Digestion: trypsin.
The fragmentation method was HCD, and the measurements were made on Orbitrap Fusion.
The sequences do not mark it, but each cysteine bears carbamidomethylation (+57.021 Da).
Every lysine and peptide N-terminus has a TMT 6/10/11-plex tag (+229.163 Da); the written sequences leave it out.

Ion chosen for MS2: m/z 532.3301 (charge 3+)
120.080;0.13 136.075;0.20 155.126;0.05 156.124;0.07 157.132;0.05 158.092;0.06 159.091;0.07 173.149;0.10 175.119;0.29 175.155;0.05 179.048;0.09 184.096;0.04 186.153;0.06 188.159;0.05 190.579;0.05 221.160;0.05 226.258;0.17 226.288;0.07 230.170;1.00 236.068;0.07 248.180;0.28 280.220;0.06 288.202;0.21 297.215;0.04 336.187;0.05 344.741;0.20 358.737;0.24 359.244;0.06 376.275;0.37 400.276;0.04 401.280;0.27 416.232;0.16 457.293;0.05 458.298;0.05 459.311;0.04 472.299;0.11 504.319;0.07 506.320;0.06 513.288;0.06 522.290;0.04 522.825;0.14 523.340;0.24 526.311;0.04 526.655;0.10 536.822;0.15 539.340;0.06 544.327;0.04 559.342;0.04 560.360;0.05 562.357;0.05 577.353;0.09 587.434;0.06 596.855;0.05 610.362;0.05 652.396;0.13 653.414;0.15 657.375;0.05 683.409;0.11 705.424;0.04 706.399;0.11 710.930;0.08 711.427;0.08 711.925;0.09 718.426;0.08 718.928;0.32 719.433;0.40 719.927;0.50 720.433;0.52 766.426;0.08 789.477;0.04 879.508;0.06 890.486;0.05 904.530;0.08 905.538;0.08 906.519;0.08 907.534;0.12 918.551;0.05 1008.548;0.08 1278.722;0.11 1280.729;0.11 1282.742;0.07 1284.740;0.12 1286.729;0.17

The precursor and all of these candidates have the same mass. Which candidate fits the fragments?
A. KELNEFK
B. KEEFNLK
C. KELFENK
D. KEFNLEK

Final answer: A, KELNEFK.

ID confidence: 0.99
Interpreted peaks: y1 = 376.275 | y2 = 523.340 | y4 = 766.426 | y5 = 879.508 | y6 = 1008.548 | b1 = 587.434 | b2++ = 358.737 | b4++ = 472.299 | b5++ = 536.822 | b6++ = 610.362 | y1-NH3 = 359.244 | y2-NH3 = 506.320 | p-NH3+++ = 526.655 | imm(F) = 120.080 | cleaved tag = 230.170